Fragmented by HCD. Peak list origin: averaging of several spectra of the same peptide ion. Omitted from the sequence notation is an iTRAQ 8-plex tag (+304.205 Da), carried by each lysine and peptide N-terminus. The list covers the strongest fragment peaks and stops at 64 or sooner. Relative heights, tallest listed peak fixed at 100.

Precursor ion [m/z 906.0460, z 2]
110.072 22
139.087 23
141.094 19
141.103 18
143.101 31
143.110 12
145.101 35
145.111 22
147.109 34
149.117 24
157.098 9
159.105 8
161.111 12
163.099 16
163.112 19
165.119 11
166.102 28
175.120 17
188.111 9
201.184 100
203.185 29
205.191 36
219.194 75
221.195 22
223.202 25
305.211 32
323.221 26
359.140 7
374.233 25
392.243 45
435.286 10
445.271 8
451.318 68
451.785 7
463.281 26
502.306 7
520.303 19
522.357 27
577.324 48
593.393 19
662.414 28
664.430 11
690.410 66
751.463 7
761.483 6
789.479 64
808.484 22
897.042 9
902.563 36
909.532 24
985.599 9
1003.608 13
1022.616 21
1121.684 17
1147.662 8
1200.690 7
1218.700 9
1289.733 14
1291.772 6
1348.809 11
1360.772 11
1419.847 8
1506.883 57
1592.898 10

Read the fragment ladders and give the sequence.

At charge 2+, a precursor m/z of 906.0460 gives a neutral mass of 1810.077 Da.

Start at 19.018 (water plus a proton) and follow the y series from the C-terminus:
y1 451.318: +432.300 = K(+304.21)
y2 522.357: +71.039 = A
y3 593.393: +71.036 = A
y4 664.430: +71.037 = A
y5 751.463: +87.033 = S
y6 808.484: +57.021 = G
y7 909.532: +101.048 = T
y8 1022.616: +113.084 = L/I
y9 1121.684: +99.068 = V
y ion 1348.809: +227.125 = a gap that could be A + R, or L/I + N, or Q + V
y ion 1419.847: +71.038 = A
Whole peptide (MH+) minus the last y ion: 391.24 = S with the terminal +304.21

b fragments, read from the N-terminus, starting with one proton (1.007):
b1 392.243: +391.236 = S with the terminal +304.21
b2 463.281: +71.038 = A
b3 520.303: +57.022 = G
b4 577.324: +57.021 = G
b5 690.410: +113.086 = L/I
b6 789.479: +99.069 = V
b7 902.563: +113.084 = L/I
b8 1003.608: +101.045 = T
b10 1147.662: +144.054 = a gap that could be G + S
b11 1218.700: +71.038 = A
b12 1289.733: +71.033 = A
b13 1360.772: +71.039 = A
The last b ion falls 432.30 short of MH+ minus water, which corresponds to K(+304.21)

SAGGIVLTGSAAAK matches; calculated mass 1810.077 Da. Telling L from I takes more than these masses.

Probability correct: 0.99
Interpreted peaks: y1+ (451.318), y2+ (522.357), y3+ (593.393), y4+ (664.430), y5+ (751.463), y6+ (808.484), y7+ (909.532), y8+ (1022.616), y9+ (1121.684), y12+ (1348.809), y13+ (1419.847), b1+ (392.243), b2+ (463.281), b3+ (520.303), b4+ (577.324), b5+ (690.410), b6+ (789.479), b7+ (902.563), b8+ (1003.608), b10+ (1147.662), b11+ (1218.700), b12+ (1289.733), b13+ (1360.772), b2-H2O+ (445.271), b8-H2O+ (985.599), b11-H2O+ (1200.690), a2+ (435.286), a5+ (662.414), a6+ (761.483), parent-H2O++ (897.042), tag ion (305.211)